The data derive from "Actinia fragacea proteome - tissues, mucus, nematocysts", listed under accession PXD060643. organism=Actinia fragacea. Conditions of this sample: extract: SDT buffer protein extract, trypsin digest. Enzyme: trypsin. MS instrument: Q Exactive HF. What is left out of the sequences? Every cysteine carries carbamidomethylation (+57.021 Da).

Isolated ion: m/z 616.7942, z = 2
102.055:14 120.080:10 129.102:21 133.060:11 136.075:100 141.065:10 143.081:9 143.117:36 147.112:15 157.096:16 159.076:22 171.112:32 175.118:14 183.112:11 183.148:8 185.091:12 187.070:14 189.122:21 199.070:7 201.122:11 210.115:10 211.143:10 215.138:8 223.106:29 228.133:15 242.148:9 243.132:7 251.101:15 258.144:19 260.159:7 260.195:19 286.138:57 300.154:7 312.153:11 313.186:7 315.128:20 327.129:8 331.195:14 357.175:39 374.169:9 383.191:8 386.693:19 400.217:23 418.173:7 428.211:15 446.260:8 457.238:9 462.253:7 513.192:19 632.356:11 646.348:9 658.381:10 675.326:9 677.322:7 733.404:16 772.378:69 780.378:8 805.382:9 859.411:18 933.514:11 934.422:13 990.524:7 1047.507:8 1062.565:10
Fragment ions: 147.112 y1 +K | 260.195 y2 +L | 446.260 y4 +AD | 675.326 y6 +ND | 772.378 y7 +P | 386.693 y7(2+) | 859.411 y8 +S | 374.169 b3 +[-17.0265]-QVY | 129.102 y1-18 | 183.112 a2 | 327.129 int. PND | 513.192 int. PNDAD | 136.075 imm. Y
Proposed peptide: [-17.0265]-QVYSPNDADLK (99%)
Modifications: cyclisation to pyroglutamate on the N-terminus; Calculated mass: 1231.5721 Da; Precursor mass error: +1.4 ppm; Intensity explained: 31%; Bond coverage: 6 of 10; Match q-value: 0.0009; Measured neutral mass: 1231.574 Da; Order not fixed by the main ion series: Q1-Y3, N6-D7, A8-D9
Another precursor seems to contribute: AVESLTGIDISK/2 at m/z 616.84, with 171.112 b2 | 300.154 b3 | 462.253 y4 | 632.356 y6 | 733.404 y7 | 933.514 y9 | 1062.565 y10